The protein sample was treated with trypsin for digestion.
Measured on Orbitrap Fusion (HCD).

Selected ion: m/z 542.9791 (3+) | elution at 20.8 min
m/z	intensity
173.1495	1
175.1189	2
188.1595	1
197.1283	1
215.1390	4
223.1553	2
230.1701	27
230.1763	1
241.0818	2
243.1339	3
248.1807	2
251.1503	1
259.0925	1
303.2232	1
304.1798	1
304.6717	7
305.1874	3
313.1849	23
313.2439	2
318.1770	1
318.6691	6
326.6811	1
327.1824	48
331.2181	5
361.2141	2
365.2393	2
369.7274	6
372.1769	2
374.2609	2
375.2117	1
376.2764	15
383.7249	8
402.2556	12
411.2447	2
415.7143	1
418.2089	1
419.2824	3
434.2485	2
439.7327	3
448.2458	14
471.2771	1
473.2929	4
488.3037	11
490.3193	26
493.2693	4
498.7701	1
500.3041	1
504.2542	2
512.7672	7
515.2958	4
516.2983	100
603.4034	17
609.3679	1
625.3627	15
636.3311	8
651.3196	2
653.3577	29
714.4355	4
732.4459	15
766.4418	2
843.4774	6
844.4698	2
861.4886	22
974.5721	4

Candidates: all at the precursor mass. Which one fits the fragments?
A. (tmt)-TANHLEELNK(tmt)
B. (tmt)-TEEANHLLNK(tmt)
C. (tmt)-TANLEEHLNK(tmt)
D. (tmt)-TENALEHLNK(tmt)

Option: A; peptide: (tmt)-TANHLEELNK(tmt). Matching b and y ions: 15 for A, 5 for B, 7 for C and 5 for D.

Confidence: firm
Ion assignments: internal LE-CO = 215.1390, internal HL-CO = 223.1553, cleaved tag = 230.1701, internal EE-H2O = 241.0818, internal LE = 243.1339, internal HL = 251.1503, internal EE = 259.0925, a1 = 303.2232, b4-H2O(2+) = 318.1770, b4-NH3(2+) = 318.6691, b4(2+) = 327.1824, b1 = 331.2181, internal LEE = 372.1769, a2 = 374.2609, b5-NH3(2+) = 375.2117, y1 = 376.2764, b5(2+) = 383.7249, b2 = 402.2556, b6-NH3(2+) = 439.7327, b6(2+) = 448.2458, y2-NH3 = 473.2929, a3 = 488.3037, y2 = 490.3193, b7-NH3(2+) = 504.2542, b7(2+) = 512.7672, b3 = 516.2983, y3 = 603.4034, a4 = 625.3627, b4-NH3 = 636.3311, b4 = 653.3577, y4-H2O = 714.4355, y4 = 732.4459, b5 = 766.4418, y5-H2O = 843.4774, y5-NH3 = 844.4698, y5 = 861.4886, y6 = 974.5721